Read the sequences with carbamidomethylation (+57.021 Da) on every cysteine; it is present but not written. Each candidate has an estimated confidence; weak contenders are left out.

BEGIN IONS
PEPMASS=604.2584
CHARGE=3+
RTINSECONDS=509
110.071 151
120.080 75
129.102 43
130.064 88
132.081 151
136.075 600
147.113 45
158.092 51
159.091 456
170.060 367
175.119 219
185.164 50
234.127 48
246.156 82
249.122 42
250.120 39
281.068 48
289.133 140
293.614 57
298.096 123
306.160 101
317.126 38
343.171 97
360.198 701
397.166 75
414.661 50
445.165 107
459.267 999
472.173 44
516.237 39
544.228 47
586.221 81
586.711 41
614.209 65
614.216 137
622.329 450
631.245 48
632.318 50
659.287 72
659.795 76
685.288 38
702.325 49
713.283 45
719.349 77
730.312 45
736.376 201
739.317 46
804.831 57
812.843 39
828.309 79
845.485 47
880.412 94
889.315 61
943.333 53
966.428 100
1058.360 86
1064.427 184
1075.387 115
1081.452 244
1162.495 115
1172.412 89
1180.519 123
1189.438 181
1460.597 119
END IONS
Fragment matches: {"y1 +R": 175.119, "y2 +A": 246.156, "y3 +N": 360.198, "y4 +V": 459.267, "y5 +Y": 622.329, "y6 +N": 736.376, "y8 +DD": 966.428, "y9 +D": 1081.452, "y10 +V": 1180.519, "y11²⁺ +H": 659.287, "y13²⁺ +FC": 812.843, "b4": 631.245, "b5 +V": 730.312, "b8 +DDD": 1075.387, "b9 +N": 1189.438, "y1-NH3": 158.092, "y3-NH3": 343.171, "y6-NH3": 719.349, "y9-NH3": 1064.427, "b9-NH3": 1172.412, "b9-H2O²⁺": 586.221, "b9-NH3²⁺": 586.711, "a2": 306.160, "int. CH": 298.096, "int. CHV": 397.166, "int. FCH": 445.165, "imm. H": 110.071, "imm. F": 120.080, "imm. Y": 136.075, "imm. W": 159.091}
Proposed sequence: WFCHVDDDNYVNAR, probability 99%
Modifications: only the fixed ones
Chemical formula: C79H107N23O25S
Monoisotopic mass: 1809.7529 Da
Bonds covered: 11 of 13
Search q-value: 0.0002

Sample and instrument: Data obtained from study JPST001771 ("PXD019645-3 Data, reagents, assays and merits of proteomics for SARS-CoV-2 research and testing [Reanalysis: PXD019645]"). Sample conditions: material: cells. Protein cleavage by trypsin. Data were collected on Orbitrap Fusion Lumos.